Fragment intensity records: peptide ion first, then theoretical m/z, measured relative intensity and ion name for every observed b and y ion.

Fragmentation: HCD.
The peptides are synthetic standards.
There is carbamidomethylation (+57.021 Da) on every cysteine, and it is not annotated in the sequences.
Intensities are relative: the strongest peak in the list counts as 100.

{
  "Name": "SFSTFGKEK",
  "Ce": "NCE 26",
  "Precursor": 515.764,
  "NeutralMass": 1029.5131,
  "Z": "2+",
  "moz": [147.113,235.108,276.155,322.140,355.198,398.714,404.250,461.272,472.248,608.340,709.388,796.420,884.415],
  "I": [5,36,3,8,1,21,2,13,13,18,22,100,4],
  "ion": ["y1","b2","y2","b3","y6++","y7++","y3","y4","y8++","y5","y6","y7","b8"]
}

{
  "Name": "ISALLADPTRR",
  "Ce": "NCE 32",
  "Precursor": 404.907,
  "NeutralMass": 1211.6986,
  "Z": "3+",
  "moz": [175.119,201.123,265.164,272.160,358.196,385.245,414.738,471.280,506.799,529.320,550.315,644.347,715.385,828.469],
  "I": [30,8,100,24,6,6,20,14,29,35,64,10,14,6],
  "ion": ["y1","b2","y4++","b3","y6++","b4","y7++","y8++","y9++","y4","y10++","y5","y6","y7"]
}

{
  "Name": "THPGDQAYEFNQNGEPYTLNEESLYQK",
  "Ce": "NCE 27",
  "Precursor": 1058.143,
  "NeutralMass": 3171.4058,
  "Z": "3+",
  "moz": [147.113,239.114,275.171,438.235,508.215,551.319,573.746,612.809,630.768,636.274,638.351,694.797,707.311,742.867,751.818,767.393,780.329,844.850,870.374,896.436,999.417,1010.479,1025.432,1123.563,1146.485,1224.611,1260.528,1387.674,1388.587,1467.657,1484.727,1502.630,1559.651,1613.769,1670.791,1688.694,1784.834,1785.746],
  "I": [6,20,7,17,3,4,2,2,5,5,13,9,16,94,10,12,19,26,20,13,27,34,3,18,20,28,17,5,14,6,100,4,4,2,7,33,3,2],
  "ion": ["y1","b2","y2","y3","b5","y4","b10++","y10++","b11++","b6","y5","b12++","b7","y12++","b13++","y6","b14++","b15++","b8","y7","b9","y8","b18++","y9","b10","y10","b11","y11","b12","y25++","y12","b13","b14","y13","y14","b15","y15","b16"]
}

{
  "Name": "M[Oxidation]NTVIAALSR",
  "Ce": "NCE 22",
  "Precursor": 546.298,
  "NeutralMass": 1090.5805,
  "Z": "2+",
  "moz": [262.086,262.151,363.133,375.235,446.272,462.202,517.309,575.286,630.393,729.462,830.509,944.552],
  "I": [60,15,30,15,20,30,60,15,100,55,40,5],
  "ion": ["b2","y2","b3","y3","y4","b4","y5","b5","y6","y7","y8","y9"]
}

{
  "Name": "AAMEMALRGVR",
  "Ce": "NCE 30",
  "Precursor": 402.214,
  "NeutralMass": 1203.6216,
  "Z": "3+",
  "moz": [143.081,175.119,331.209,336.219,401.739,466.261,531.781,567.300],
  "I": [11,14,5,6,34,48,100,35],
  "ion": ["b2","y1","y3","y6++","y7++","y8++","y9++","y10++"]
}

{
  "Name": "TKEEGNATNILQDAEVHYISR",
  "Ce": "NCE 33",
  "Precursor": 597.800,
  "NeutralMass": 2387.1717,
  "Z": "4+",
  "moz": [175.119,230.150,262.151,330.153,338.182,359.193,365.672,375.235,387.716,406.535,416.196,444.230,452.238,473.217,487.756,529.759,538.298,545.270,586.301,609.299,659.299,665.841,675.357,722.383,730.337,774.426,779.405,831.384,903.468,945.427,974.505,1058.511,1089.532,1217.591,1330.675],
  "I": [17,16,26,4,24,9,4,30,14,3,9,6,6,11,29,11,56,51,3,54,16,100,86,16,26,37,13,14,30,44,27,16,46,16,6],
  "ion": ["y1","b2","y2","b6++","y5++","b3","b7++","y3","y6++","y10+++","b8++","y11+++","y7++","b9++","y8++","b10++","y4","y9++","b11++","y10++","b6","y11++","y5","y12++","b7","y6","y13++","b8","y7","b9","y8","b10","y9","y10","y11"]
}